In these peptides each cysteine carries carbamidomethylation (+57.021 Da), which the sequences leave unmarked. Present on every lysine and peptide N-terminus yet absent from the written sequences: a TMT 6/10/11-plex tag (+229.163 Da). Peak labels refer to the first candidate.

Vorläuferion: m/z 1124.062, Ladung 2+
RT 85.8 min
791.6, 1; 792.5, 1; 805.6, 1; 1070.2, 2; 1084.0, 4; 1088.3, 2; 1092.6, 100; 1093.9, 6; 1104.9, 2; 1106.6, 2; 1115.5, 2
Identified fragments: no ion series assigned
Potential peptides:
- LQQGYNAM[Oxidation]GFSQGGQFLR | low

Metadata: Species sampled: Homo sapiens. The enzyme used for digestion was trypsin. Precursors were fragmented using CID; instrument: Orbitrap Fusion Lumos. Fragment masses are of low resolution, good to about 0.5 m/z.